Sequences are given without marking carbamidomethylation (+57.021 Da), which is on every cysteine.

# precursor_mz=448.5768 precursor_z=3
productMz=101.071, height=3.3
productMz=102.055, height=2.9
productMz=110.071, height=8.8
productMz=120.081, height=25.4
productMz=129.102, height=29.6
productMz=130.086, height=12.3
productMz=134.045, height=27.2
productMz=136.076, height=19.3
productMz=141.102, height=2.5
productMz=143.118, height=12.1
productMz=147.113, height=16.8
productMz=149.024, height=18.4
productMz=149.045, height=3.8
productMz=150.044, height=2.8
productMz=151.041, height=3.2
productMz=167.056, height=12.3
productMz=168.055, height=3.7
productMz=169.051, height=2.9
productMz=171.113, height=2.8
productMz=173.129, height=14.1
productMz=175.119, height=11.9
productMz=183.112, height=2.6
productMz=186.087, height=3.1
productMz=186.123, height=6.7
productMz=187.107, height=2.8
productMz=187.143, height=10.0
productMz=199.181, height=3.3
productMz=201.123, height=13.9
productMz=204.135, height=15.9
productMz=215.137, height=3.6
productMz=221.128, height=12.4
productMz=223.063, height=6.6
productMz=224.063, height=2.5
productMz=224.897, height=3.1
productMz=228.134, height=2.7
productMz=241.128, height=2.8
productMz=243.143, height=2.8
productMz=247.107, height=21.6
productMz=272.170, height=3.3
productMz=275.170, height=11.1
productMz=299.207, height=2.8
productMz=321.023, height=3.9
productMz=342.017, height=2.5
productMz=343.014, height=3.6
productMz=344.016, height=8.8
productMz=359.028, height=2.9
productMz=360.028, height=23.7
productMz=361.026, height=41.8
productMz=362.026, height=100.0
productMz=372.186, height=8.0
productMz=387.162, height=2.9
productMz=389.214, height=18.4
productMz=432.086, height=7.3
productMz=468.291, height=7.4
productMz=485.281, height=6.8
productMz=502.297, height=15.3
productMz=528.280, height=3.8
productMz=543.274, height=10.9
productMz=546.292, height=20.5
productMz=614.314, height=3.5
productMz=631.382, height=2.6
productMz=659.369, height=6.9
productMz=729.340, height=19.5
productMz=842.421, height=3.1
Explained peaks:
mz,ion
102.055,Imm-E
129.102,y1-H2O
130.086,y1-NH3
141.102,b3-H2O^2
147.113,y1
186.123,b2
187.107,y2-NH3
204.135,y2
275.170,y3
299.207,b3
372.186,y4-NH3
389.214,y4
502.297,y5
543.274,b5
614.314,b6
729.340,b7
842.421,b8
Suggested sequence: KGLEDADLINAGK
How sure: almost certain, 99%
Formula: C57H98N16O21
Monoisotopic mass: 1342.7092 Da
Error: -0.5 ppm
Share of listed intensity explained: 26%
Bond coverage: 10 of 12
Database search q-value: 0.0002
Protein: Succinyl-CoA:3-ketoacid-coenzyme A transferase (BJF96_g8324, A0A2J8EQI3)
Residues: 363-375
Species: Verticillium dahliae
Observed mass: 1342.709 Da
Residues the ladder does not order: K1-G2, E4-D5

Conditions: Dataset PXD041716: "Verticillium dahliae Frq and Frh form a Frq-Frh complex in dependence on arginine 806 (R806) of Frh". Sample origin: Verticillium dahliae JR2. Recorded for this sample: strain: JR2; material: mycelium; medium: simulated xylem medium; time: 2 days; extract: GFP pull-down eluate. The peptides result from digestion with trypsin. The instrument used was Q Exactive HF. Processing: isotope clusters collapsed and converted to charge 1; other peaks left as measured.